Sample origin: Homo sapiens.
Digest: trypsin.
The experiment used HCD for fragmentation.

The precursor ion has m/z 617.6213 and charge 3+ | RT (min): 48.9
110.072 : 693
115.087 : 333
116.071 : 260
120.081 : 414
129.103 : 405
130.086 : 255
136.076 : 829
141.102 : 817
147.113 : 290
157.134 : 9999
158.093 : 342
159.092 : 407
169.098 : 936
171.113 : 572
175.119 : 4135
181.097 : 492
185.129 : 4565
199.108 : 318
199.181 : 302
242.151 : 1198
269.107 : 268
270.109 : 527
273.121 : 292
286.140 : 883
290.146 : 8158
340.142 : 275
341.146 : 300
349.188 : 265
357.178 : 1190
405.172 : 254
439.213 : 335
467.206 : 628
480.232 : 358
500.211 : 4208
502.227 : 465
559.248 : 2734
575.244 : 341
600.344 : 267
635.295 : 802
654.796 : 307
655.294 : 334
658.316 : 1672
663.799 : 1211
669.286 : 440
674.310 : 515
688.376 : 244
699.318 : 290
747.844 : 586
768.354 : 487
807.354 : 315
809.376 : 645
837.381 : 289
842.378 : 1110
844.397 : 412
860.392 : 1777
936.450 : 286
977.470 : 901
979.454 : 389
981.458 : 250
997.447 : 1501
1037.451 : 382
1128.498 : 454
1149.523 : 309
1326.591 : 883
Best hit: ALGDPAPTM[+15.9949]HWVGPDDR
How sure: 0.95
Also possible: ALGDPAPTMHW[+15.9949]VGPDDR [0.05]
These differ only in where the modification sits.
Molecular formula: C80H119N23O26S | Theoretical neutral mass: 1849.8417 Da | Precursor mass error: +0.2 ppm | Backbone bonds with an ion: 14 of 16 | Species: Homo sapiens | Measured neutral mass: 1849.842 Da | Residues whose order the peaks leave open: A1-L2, P7-T8
Peak labels (first sequence): 110.072 (immonium H), 141.102 (int PA-28), 157.134 (a2), 158.093 (y1-17), 159.092 (immonium W), 169.098 (int PA), 171.113 (int LG), 175.119 (y1), 181.097 (int PT-18), 185.129 (b2), 199.108 (int PT), 242.151 (b3), 270.109 (int GDP), 273.121 (y2-17), 286.140 (int LGD), 290.146 (y2), 341.146 (int GDPA), 357.178 (b4), 405.172 (y3), 502.227 (y4), 559.248 (y5), 654.796 (y11-18^2), 655.294 (y11-18^2+i), 658.316 (y6), 663.799 (y11^2), 669.286 (int PTM[+15.9949]HW), 699.318 (y12^2), 747.844 (y13^2), 768.354 (int PTM[+15.9949]HWV), 844.397 (y7), 981.458 (y8), 1128.498 (y9), 1326.591 (y11)